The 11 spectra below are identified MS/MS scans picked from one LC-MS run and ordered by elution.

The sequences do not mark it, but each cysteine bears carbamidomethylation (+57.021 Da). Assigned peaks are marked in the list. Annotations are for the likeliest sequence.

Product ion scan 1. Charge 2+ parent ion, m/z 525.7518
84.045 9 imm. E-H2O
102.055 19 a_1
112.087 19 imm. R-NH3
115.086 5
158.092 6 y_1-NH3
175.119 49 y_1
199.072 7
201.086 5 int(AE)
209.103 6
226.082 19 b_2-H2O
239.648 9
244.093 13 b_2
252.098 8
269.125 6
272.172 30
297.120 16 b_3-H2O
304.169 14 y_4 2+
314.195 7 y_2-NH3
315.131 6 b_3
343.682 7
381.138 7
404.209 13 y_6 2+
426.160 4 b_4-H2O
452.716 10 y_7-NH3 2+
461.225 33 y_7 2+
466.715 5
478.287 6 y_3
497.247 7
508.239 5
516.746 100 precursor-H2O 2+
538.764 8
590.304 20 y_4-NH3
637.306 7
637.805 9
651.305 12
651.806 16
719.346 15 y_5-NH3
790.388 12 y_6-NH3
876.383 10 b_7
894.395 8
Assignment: ENAEEFRR (prob. 0.99)
Modified residues: none
Molecular formula: C43H67N15O16
Calculated monoisotopic mass: 1049.4890 Da
Bond coverage: 6 of 7
From protein: Uncharacterized protein (FRAAL2211, Q0RNM6)
Neutral mass: 1049.489 Da

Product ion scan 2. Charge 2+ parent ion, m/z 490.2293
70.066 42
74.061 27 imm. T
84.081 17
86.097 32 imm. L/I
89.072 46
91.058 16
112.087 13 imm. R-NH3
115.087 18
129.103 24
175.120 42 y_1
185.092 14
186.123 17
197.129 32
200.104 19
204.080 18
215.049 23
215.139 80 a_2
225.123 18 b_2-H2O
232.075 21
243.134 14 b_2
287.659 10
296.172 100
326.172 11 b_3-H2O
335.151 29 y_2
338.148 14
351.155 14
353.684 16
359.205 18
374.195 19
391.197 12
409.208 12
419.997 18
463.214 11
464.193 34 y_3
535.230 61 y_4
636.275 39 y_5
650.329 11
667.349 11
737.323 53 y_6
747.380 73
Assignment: ELTTAECR (prob. 0.99)
Modified residues: only the fixed ones
Molecular formula: C38H66N12O16S
Calculated monoisotopic mass: 978.4440 Da
Bond coverage: 6 of 7
From protein: Mycofactocin maturase MftC (pqqE, Q0RJU5)
Neutral mass: 978.444 Da

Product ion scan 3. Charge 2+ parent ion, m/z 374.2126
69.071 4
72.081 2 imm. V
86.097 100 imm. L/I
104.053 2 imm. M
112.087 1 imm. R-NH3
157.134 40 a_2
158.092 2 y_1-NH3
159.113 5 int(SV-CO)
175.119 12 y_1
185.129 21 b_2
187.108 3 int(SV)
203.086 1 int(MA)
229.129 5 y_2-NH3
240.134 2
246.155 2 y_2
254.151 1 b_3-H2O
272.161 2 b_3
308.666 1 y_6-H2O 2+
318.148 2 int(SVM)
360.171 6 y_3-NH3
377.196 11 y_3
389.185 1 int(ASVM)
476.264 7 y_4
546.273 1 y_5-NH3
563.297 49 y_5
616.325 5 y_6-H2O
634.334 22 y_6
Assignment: IASVMAR (prob. 0.99)
Modified residues: none
Molecular formula: C31H58N10O9S
Calculated monoisotopic mass: 746.4109 Da
Bond coverage: 6 of 6
From protein: Phosphoenolpyruvate carboxykinase [GTP] (pckG, Q0RCJ7)
Neutral mass: 746.411 Da

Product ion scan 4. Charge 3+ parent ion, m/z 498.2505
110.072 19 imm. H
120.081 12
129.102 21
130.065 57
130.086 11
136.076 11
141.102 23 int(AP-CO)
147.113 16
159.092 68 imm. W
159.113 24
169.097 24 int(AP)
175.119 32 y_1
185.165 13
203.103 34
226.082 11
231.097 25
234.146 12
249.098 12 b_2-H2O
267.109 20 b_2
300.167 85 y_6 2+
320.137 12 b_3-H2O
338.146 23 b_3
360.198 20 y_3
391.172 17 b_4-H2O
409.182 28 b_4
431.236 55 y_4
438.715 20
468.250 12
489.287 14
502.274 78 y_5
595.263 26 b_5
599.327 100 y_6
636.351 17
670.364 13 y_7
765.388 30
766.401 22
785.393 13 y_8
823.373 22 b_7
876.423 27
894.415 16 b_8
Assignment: EHAAWLDAPAAGQR (prob. 0.99)
Modified residues: none
Molecular formula: C65H97N21O20
Calculated monoisotopic mass: 1491.7219 Da
Bond coverage: 11 of 13
From protein: site-specific DNA-methyltransferase (adenine-specific) (FRAAL0249, Q0RU18)
Neutral mass: 1491.730 Da

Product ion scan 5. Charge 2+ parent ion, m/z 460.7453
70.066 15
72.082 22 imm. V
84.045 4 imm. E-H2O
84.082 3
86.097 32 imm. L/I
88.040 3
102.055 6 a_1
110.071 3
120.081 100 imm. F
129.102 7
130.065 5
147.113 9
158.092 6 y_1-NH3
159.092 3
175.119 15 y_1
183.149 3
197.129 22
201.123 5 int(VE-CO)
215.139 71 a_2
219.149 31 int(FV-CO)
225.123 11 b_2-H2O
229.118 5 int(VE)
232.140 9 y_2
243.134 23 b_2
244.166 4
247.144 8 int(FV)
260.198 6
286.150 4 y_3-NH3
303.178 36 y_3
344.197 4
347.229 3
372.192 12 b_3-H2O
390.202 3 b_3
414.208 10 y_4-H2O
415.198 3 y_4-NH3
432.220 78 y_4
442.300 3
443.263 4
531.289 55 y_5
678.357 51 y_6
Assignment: ELFVEAGR (prob. 0.99)
Modified residues: none
Molecular formula: C41H65N11O13
Calculated monoisotopic mass: 919.4763 Da
Bond coverage: 6 of 7
From protein: Dihydroxy-acid dehydratase (ilvD, Q0RAS3)
Neutral mass: 919.476 Da

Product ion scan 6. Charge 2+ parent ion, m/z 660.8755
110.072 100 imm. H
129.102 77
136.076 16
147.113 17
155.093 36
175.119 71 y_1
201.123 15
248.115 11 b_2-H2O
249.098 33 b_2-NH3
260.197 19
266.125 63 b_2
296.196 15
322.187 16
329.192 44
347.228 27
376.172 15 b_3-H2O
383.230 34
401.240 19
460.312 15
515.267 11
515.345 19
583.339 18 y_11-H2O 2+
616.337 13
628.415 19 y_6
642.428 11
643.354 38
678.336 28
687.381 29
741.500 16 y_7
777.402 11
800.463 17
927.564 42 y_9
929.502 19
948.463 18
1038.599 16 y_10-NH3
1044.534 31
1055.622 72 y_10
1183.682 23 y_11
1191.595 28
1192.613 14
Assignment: HQQGEIIGAVLR (prob. 0.99)
Modified residues: none
Molecular formula: C57H97N19O17
Calculated monoisotopic mass: 1319.7310 Da
Bond coverage: 6 of 11
From protein: Uncharacterized protein (FRAAL2859, Q0RLV1)
Neutral mass: 1319.736 Da
Looks chimeric with: KFDELAAIQER, 2+, precursor 660.35. Ions: 616.337 is y_5 | 687.381 is y_6 | 800.463 is y_7 | 929.502 is y_8 | 1044.534 is y_9 | 1191.595 is y_10

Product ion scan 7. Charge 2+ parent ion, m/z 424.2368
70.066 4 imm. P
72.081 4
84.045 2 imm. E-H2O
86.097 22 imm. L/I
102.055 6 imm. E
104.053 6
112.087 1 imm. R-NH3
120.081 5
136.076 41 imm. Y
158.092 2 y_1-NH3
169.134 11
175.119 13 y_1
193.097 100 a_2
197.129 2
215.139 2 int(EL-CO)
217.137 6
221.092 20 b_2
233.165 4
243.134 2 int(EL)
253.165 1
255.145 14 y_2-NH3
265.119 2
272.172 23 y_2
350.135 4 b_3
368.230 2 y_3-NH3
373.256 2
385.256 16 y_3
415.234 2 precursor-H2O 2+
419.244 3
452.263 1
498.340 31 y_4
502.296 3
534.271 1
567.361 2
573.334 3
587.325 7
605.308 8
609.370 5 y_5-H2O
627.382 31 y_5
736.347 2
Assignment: GYELLPR (prob. 0.99)
Modified residues: none
Molecular formula: C39H62N10O11
Calculated monoisotopic mass: 846.4600 Da
Bond coverage: 5 of 6
From protein: Aminomethyltransferase (gcvT, Q0RFF6)
Neutral mass: 846.459 Da
Looks chimeric with: LMADIMR, 2+, precursor 425.22. Ions: 419.244 is y_3 | 534.271 is y_4 | 605.308 is y_5 | 736.347 is y_6

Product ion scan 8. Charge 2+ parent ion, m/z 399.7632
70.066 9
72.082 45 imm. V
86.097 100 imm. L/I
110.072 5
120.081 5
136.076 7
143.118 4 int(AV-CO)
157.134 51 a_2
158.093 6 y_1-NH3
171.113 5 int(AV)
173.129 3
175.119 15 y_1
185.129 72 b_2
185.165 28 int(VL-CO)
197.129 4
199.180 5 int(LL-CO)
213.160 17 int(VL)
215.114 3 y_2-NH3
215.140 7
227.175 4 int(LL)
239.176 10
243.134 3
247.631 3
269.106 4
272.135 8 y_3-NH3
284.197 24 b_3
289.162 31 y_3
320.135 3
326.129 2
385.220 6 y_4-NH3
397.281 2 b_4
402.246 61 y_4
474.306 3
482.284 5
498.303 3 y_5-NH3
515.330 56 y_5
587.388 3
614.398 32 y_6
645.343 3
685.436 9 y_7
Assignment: LAVLLGGR (prob. 0.99)
Modified residues: none
Molecular formula: C36H67N11O9
Calculated monoisotopic mass: 797.5123 Da
Bond coverage: 6 of 7
From protein: ATP-dependent zinc metalloprotease FtsH (ftsH, Q0RBH5)
Neutral mass: 797.512 Da

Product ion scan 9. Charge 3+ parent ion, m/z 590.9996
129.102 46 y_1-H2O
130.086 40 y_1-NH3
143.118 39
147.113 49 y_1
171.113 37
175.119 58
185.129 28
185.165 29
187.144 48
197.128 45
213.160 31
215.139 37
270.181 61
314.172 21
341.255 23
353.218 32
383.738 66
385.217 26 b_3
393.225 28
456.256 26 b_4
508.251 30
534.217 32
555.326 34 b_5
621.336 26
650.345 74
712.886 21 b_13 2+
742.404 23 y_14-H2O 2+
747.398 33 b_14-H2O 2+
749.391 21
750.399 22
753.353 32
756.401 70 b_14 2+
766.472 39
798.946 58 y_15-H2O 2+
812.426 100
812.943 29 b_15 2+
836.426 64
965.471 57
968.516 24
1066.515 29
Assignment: RLDAVPGADRLPYSLK (prob. 0.90)
Modified residues: none
Molecular formula: C79H131N23O23
Calculated monoisotopic mass: 1769.9788 Da
Bond coverage: 6 of 15
From protein: Aconitate hydratase A (acnA, Q0RP21)
Neutral mass: 1769.977 Da

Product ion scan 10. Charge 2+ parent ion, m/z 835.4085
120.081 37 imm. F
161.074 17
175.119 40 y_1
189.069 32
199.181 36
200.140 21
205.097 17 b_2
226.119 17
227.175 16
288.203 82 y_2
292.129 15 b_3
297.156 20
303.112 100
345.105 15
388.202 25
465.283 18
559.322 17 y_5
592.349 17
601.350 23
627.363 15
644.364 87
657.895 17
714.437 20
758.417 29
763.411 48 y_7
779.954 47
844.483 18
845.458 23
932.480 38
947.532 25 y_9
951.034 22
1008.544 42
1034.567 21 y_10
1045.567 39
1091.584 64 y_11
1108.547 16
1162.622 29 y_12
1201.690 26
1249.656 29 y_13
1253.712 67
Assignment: FGSESAGSLAGFGVDLR (prob. 0.90)
Modified residues: none
Molecular formula: C73H112N20O25
Calculated monoisotopic mass: 1668.8107 Da
Bond coverage: 11 of 16
From protein: Extradiol ring-cleavage dioxygenase class III enzyme subunit B domain-containing protein (FRAAL5711, Q0RDX3)
Neutral mass: 1668.802 Da

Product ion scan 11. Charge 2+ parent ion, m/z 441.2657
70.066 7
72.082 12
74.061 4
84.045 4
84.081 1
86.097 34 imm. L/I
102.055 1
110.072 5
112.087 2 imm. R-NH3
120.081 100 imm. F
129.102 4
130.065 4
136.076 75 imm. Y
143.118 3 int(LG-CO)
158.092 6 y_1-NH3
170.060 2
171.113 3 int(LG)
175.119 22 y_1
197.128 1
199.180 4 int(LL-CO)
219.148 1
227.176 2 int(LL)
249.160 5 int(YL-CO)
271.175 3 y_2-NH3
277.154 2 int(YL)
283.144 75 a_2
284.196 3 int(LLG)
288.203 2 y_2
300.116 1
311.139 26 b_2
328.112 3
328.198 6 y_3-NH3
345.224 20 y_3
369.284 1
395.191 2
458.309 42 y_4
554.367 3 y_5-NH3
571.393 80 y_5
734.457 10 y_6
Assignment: FYLLGLR (prob. 0.99)
Modified residues: none
Molecular formula: C44H68N10O9
Calculated monoisotopic mass: 880.5171 Da
Bond coverage: 6 of 6
From protein: Transcriptional regulator (FRAAL2813, Q0RLZ6)
Neutral mass: 880.517 Da

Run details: The sample under study is from Frankia alni ACN14a. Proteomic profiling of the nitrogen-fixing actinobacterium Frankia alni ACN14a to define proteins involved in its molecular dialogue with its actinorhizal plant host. Recorded for this sample: strain: ACN14a. The protein sample was treated with trypsin for digestion. Instrument: Q Exactive.